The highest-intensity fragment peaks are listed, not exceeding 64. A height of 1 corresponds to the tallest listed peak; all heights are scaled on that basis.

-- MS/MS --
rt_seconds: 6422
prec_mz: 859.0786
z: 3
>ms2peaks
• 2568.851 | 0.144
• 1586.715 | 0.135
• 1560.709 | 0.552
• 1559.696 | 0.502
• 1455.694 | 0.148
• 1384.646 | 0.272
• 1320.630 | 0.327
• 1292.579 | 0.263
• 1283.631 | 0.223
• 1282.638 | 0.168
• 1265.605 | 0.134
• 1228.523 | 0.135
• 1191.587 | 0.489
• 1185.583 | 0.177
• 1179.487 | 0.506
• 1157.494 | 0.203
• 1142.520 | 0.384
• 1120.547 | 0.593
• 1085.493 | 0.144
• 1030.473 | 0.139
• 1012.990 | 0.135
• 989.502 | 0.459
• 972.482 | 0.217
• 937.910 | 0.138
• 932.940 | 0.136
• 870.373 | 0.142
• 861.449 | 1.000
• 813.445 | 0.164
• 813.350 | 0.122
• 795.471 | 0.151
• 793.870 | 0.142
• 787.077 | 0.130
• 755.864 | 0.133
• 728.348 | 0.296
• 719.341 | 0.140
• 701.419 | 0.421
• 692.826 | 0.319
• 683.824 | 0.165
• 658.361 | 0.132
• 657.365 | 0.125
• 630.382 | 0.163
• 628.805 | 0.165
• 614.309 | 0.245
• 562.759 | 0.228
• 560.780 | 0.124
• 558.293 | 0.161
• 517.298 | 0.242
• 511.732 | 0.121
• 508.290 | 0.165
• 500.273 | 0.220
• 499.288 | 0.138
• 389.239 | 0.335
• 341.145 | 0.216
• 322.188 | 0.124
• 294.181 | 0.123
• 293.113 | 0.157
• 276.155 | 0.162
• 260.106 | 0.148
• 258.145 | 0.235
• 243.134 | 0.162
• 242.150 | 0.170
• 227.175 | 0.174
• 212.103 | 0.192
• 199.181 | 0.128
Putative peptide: KPERDEWGSGLEAMQC(+57.02)ALQLEK
Match confidence: 0.99
Molecular formula: C109H175N31O37S2
Calculated mass: 2574.2207 Da
Matched intensity: 56%
Bond coverage: 12 of 21
Species: Dicentrarchus labrax
Observed mass: 2574.214 Da
Stretches of unproven order: K1-S9, E21-K22
Explained peaks:
- 242.150: internal LQ
- 243.134: internal LE
- 258.145: y2-H2O
- 260.106: internal MQ
- 276.155: y2
- 389.239: y3
- 499.288: y4-H2O
- 500.273: y4-NH3
- 517.298: y4
- 560.780: y9²⁺
- 562.759: b10-H2O²⁺
- 630.382: y5
- 683.824: b12-H2O²⁺
- 692.826: b12²⁺
- 701.419: y6
- 719.341: b13-H2O²⁺
- 728.348: b13²⁺
- 793.870: b14²⁺
- 813.350: internal PERDEW
- 861.449: y7
- 937.910: b16²⁺
- 972.482: y8-NH3
- 989.502: y8
- 1085.493: b9
- 1120.547: y9
- 1142.520: b10
- 1191.587: y10
- 1320.630: y11
- 1384.646: b12
- 1455.694: b13
- 1586.715: b14

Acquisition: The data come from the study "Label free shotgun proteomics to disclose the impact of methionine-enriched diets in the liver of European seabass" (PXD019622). The sample under study is from Dicentrarchus labrax. Liver protein extracted in urea/thiourea/CHAPS, 2-D cleanup, SP3 preparation, Trypsin/LysC digestion; nanoLC on 50 cm C18 EASY-Spray column coupled to Q Exactive, positive DDA top-10 HCD; TOP3 precursor-intensity label-free quantification. Sample conditions: material: liver; time: 85 days of feeding. Proteins were digested with trypsin. Instrument = Q Exactive.